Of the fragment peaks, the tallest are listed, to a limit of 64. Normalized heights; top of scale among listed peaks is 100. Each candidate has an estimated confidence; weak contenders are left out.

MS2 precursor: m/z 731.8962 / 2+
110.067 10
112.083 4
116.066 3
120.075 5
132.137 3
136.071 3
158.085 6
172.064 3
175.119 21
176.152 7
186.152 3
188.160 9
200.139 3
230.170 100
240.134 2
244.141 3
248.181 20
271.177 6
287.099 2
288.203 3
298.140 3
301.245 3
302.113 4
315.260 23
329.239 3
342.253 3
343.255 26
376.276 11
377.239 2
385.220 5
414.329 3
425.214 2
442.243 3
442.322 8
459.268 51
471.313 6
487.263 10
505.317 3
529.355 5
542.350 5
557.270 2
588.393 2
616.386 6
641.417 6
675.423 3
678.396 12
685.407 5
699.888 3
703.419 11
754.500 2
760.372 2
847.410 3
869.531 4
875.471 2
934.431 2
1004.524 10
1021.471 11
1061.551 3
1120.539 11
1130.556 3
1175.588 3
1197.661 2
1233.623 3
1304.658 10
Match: [TMT6plex]-IVSSSWDGNLR [very high]
Formula: C61[13C]4H104N17[15N]O20
Bond coverage: 9 of 10
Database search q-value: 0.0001
Interpreted peaks:
175.119 → y1
230.170 → cleaved tag
271.177 → y2-17
287.099 → internal DGN
288.203 → y2
302.113 → internal WD
315.260 → a1
343.255 → b1
385.220 → y3-17
414.329 → a2
442.243 → y4-17
442.322 → b2
459.268 → y4
529.355 → b3
557.270 → y5-17
588.393 → a4
616.386 → b4
675.423 → a5
685.407 → b5-18
703.419 → b5
760.372 → y6
847.410 → y7
934.431 → y8
1004.524 → b7
1021.471 → y9
1061.551 → b8
1120.539 → y10
1175.588 → b9

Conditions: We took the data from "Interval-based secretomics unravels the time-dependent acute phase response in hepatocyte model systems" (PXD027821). The specimen is from Homo sapiens. Sample details: material: secretome (cell culture supernatant). Cleavage enzyme: trypsin. Spectrometer: Q Exactive.